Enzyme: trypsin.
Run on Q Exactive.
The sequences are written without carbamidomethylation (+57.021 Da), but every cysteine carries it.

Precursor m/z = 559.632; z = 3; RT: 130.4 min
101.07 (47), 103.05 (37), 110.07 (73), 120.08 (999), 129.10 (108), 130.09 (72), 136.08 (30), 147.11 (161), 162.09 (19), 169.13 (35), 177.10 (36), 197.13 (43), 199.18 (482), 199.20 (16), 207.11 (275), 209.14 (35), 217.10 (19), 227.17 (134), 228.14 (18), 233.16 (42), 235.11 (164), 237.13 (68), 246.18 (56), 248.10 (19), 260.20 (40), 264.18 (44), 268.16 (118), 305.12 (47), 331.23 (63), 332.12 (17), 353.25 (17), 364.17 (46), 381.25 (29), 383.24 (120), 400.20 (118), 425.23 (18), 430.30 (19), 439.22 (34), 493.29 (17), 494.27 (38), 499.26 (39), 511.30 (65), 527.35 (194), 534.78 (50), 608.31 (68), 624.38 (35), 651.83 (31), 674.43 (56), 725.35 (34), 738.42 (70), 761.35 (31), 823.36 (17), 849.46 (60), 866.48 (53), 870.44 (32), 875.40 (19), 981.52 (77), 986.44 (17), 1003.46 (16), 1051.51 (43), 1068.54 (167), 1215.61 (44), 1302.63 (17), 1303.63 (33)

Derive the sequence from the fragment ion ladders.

Since the precursor at m/z 559.632 has charge 3+, its neutral mass is 1675.874 Da.

The y series is read from the C-terminus and starts from water plus a proton (19.018):
y1 147.11: +128.09 = K
y2 260.20: +113.09 = L/I
y3 331.23: +71.03 = A
y4 430.30: +99.07 = V
y5 527.35: +97.05 = P
y6 674.43: +147.08 = F
Delta (MH+ - last y): 1002.45 = a gap (residues unknown)

b series read N-terminus first; origin at a proton (1.007):
b? 400.20: +399.19 = a gap (residues unknown)
b? 499.26: +99.06 = V
b? 761.35: +262.09 = a gap, perhaps D + F, or M + M
b? 875.40: +114.05 = N
b? 1003.46: +128.06 = Q

That gives <399.19>V<262.09>NQFPVALK; these steps do not settle the rest. L stands for leucine or isoleucine, which have the same mass.

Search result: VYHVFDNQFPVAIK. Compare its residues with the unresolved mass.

- VYH: calculated 399.191, observed 399.19
- FD: calculated 262.095, observed 262.09
Peptide mass: 1675.872 Da (calculated).

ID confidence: 0.99
Peaks accounted for: y1 at 147.11; y2 at 260.20; y3 at 331.23; y4 at 430.30; y5 at 527.35; y5(2+) at 264.18; y6 at 674.43; b3 at 400.20; b4 at 499.26; b6 at 761.35; b7 at 875.40; b8 at 1003.46; y1-18 at 129.10; y1-17 at 130.09; b8-17 at 986.44; internal PVA at 268.16; internal PVAI at 381.25; imm Q at 101.07; imm H at 110.07; imm F at 120.08; imm Y at 136.08